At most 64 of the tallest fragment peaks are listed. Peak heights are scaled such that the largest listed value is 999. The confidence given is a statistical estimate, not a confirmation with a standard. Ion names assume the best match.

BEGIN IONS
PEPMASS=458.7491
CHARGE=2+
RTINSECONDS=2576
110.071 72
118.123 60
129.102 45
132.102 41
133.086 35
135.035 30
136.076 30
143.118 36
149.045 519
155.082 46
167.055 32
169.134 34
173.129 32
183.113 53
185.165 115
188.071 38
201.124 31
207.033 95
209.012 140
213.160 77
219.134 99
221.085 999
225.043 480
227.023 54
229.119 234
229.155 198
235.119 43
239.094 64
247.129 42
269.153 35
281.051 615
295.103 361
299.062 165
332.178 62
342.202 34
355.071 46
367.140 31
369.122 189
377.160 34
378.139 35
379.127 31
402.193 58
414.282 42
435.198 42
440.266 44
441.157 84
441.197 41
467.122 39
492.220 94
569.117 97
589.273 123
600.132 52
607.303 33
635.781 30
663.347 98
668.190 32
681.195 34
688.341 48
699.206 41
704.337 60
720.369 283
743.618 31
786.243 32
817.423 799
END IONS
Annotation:
110.071 Imm-H
132.102 y1
169.134 a2
229.155 y2
332.178 y6++
435.198 int. PAEH
589.273 int. PGPAEH
663.347 y6
688.341 b7
720.369 y7
817.423 y8
Likeliest peptide: VPGPAEHPL
P(correct): 98%
Lower-ranked matches: none in contention
Mods: none
Elemental formula: C42H65N11O12
Theoretical neutral mass: 915.4814 Da
Precursor error: +2.4 ppm
Precursor neutral mass: 915.484 Da
Residues whose order the peaks leave open: P4-H7

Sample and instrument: Derived from Homo sapiens. Experimental condition: material: primary tumor tissue (rectum); clinical group: rectum adenocarcinoma; extract: HLA class I peptides (W6/32 immunoprecipitation). No protease step here; the peptides were measured undigested. Instrument | Orbitrap Ascend.